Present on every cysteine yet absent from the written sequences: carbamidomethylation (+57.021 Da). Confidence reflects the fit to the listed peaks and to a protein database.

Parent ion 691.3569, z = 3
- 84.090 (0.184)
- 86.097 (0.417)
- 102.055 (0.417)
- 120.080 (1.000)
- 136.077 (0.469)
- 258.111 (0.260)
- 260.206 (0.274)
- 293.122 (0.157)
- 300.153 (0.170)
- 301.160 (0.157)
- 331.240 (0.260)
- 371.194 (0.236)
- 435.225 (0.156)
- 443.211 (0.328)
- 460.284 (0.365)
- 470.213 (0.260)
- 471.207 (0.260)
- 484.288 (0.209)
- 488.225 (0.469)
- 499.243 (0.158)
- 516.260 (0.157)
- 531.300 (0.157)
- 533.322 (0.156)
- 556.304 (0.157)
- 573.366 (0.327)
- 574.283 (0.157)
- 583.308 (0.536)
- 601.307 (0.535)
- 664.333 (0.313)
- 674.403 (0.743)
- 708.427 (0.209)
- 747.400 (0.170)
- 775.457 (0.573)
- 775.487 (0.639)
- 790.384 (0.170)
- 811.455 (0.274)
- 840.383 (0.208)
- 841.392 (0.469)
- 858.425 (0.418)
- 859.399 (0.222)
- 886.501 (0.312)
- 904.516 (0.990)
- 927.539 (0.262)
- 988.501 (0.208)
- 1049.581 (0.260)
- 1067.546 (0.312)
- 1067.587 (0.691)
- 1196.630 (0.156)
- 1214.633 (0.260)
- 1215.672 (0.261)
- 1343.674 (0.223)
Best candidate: QMDLLQEFYETTLEALK
Reliability: firm, 99%
Chemical formula: C93H146N20O31S | Monoisotopic mass: 2071.0184 Da | Matched intensity: 58% | Bond coverage: 11 of 16 | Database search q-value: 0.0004 | Organism: Homo sapiens | Residues whose order the peaks leave open: Q1-L4, A15-K17
Peak annotations: 86.097 imm. L/I, 102.055 imm. E, 120.080 imm. F, 136.077 imm. Y, 258.111 QE internal, 331.240 y3, 371.194 LQE internal, 460.284 y4, 470.213 b4-H2O, 488.225 b4, 573.366 y5, 601.307 b5, 674.403 y6, 775.457 y7, 840.383 b7-H2O, 841.392 b7-NH3, 858.425 b7, 886.501 y8-H2O, 904.516 y8, 1067.546 y9, 1196.630 y10-H2O, 1214.633 y10, 1343.674 y11

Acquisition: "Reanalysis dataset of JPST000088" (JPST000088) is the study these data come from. The sample material stems from Homo sapiens. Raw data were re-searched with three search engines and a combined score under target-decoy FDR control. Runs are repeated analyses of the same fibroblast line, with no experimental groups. Digestion of the proteins employed trypsin. Run on TripleTOF 5600.